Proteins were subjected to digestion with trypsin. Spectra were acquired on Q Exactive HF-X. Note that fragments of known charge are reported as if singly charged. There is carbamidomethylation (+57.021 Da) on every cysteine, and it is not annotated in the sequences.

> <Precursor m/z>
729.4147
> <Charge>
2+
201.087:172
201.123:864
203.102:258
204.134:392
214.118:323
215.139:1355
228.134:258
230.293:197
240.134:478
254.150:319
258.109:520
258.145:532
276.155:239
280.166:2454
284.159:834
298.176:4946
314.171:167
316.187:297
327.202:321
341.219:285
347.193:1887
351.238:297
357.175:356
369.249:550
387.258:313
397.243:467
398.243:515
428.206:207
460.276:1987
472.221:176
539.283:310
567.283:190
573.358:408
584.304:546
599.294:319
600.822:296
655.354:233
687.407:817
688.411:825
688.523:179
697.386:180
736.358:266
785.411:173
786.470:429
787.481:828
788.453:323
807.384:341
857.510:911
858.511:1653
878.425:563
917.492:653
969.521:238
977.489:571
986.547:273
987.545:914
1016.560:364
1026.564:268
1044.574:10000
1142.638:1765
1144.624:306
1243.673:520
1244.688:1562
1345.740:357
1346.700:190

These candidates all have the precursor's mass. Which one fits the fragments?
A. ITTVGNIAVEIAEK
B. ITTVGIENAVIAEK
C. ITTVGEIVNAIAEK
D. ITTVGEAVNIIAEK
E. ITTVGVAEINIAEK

Candidate D. b and y ions matched in the spectrum: 8 for A, 8 for B, 9 for C, 12 for D and 9 for E.

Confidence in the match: almost certain
Identified fragments: b3-H2O+ at 298.176, y4+ at 460.276, y3+ at 347.193, y11+ at 1142.638, b2+ at 215.139, y8+ at 857.510, y6+ at 687.407, y2-H2O+ at 258.145, internal GEA at 258.109, y12+ at 1243.673, b4-H2O+ at 397.243, y7+ at 786.470, y5+ at 573.358, internal VGEA at 357.175, internal VNI at 327.202, b3+ at 316.187, internal NII at 341.219, y9+ at 986.547, y2+ at 276.155, y9-NH3+ at 969.521, internal IAE at 314.171